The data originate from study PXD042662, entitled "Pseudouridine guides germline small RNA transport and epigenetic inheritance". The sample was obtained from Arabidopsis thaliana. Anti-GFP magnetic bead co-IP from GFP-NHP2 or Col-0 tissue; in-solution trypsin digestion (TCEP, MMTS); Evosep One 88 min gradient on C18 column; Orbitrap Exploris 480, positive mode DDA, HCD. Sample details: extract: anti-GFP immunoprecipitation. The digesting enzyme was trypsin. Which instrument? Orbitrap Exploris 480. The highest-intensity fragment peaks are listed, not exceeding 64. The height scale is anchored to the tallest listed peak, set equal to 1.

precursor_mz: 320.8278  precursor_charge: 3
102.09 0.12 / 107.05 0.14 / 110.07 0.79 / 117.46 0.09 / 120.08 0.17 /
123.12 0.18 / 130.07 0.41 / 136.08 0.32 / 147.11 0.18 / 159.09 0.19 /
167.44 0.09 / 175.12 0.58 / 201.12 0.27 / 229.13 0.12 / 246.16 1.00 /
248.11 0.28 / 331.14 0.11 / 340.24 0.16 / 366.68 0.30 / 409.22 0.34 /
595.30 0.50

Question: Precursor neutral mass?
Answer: Applying (m/z − 1.00728) × 3 yields 959.462 Da.

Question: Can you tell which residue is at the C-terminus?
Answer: R, that is, arginine.

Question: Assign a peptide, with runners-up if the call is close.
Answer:
1. DLHWYAR (almost certain, 99%)

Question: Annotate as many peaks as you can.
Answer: 246.16 [y2], 110.07 [imm. H], 175.12 [y1], 595.30 [y4], 409.22 [y3], 136.08 [imm. Y], 366.68 [y5²⁺], 201.12 [a2], 159.09 [imm. W], 229.13 [y2-NH3]

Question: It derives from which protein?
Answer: (thale cress) hypothetical protein (At3g52220, A0A384L4L6), residues 47 to 53.